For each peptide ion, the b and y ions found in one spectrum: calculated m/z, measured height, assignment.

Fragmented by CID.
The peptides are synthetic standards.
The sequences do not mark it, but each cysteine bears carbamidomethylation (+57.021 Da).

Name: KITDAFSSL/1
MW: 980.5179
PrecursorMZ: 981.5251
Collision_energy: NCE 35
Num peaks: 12
306.166 2 y3
343.234 5 b3
453.234 4 y4
458.261 56 b4
524.271 3 y5
529.298 28 b5
639.298 1 y6
676.366 98 b6
740.346 14 y7
763.398 85 b7
850.430 100 b8
853.430 7 y8

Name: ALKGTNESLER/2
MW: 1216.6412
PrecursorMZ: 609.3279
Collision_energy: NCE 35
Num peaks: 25
175.119 1 y1
185.128 1 b2
236.150 1 b5++
304.162 1 y2
313.223 2 b3
317.164 1 y5++
370.245 3 b4
401.209 1 b8++
417.246 2 y3
453.220 1 y8++
471.293 2 b5
504.278 8 y4
517.267 100 y9++
522.272 1 b10++
573.809 11 y10++
585.336 2 b6
633.320 4 y5
714.378 3 b7
747.363 7 y6
801.410 1 b8
848.411 9 y7
905.432 65 y8
914.494 1 b9
1033.527 8 y9
1043.537 3 b10

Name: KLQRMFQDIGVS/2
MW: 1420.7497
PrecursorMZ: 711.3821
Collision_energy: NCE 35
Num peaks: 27
205.118 1 y2
242.186 1 b2
262.140 1 y3
370.245 1 b3
375.224 3 y4
402.731 1 b6++
490.251 1 y5
524.274 14 b8++
526.346 4 b4
580.816 39 b9++
590.793 2 y10++
609.327 25 b10++
618.309 2 y6
647.335 1 y11++
657.386 3 b5
658.861 100 b11++
765.378 1 y7
804.455 5 b6
896.418 2 y8
932.513 7 b7
1047.540 16 b8
1052.519 1 y9
1160.625 4 b9
1180.578 2 y10
1217.646 2 b10
1293.662 2 y11
1316.714 1 b11

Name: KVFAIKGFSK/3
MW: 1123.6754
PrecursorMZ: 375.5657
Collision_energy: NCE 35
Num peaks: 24
147.113 6 y1
188.123 1 b3++
191.110 1 y3++
228.171 2 b2
234.145 4 y2
280.184 1 b5++
283.668 14 y5++
340.211 4 y6++
344.231 1 b6++
372.742 1 b7++
375.729 1 y7++
381.213 2 y3
438.235 53 y4
446.276 10 b4
449.263 65 y8++
489.792 5 b9++
498.797 100 y9++
559.360 21 b5
566.330 13 y5
679.414 3 y6
687.455 1 b6
744.477 1 b7
750.451 5 y7
897.519 1 y8

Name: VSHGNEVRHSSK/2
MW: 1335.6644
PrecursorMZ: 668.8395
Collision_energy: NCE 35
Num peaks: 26
234.145 1 y2
321.177 5 y3
324.167 7 b3
381.188 2 b4
440.225 2 b8++
458.236 7 y4
478.749 7 y8++
495.231 4 b5
507.260 7 y9++
508.755 2 b9++
552.271 9 b10++
575.789 100 y10++
595.787 35 b11++
614.337 17 y5
619.305 39 y11++
624.274 18 b6
713.405 22 y6
723.342 13 b7
842.448 7 y7
879.443 19 b8
956.491 12 y8
1013.512 41 y9
1016.502 15 b9
1103.534 8 b10
1150.571 4 y10
1190.566 1 b11

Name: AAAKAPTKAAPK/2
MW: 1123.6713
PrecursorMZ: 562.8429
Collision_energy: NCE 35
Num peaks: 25
214.119 3 b3
244.166 21 y2
315.203 5 y3
342.214 24 b4
370.227 2 b8++
386.240 13 y4
392.240 11 y8++
405.745 7 b9++
413.251 43 b5
441.264 6 b10++
456.287 18 y9++
489.790 37 b11++
491.806 41 y10++
510.303 6 b6
527.324 49 y11++
611.351 2 b7
615.382 4 y6
712.435 100 y7
739.446 22 b8
783.472 71 y8
810.483 5 b9
881.520 66 b10
911.567 5 y9
978.573 8 b11
982.604 4 y10

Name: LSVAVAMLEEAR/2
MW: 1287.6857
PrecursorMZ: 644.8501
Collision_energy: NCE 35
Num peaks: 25
201.123 1 b2
246.156 8 y2
300.192 3 b3
371.229 10 b4
375.199 20 y3
410.205 17 y7++
459.739 1 y8++
470.297 17 b5
495.258 1 y9++
504.241 52 y4
541.334 19 b6
544.792 11 y10++
588.308 1 y11++
617.325 37 y5
672.375 7 b7
748.366 50 y6
785.459 13 b8
819.403 100 y7
914.502 8 b9
918.471 35 y8
989.508 21 y9
1043.544 6 b10
1088.577 6 y10
1114.581 5 b11
1175.609 1 y11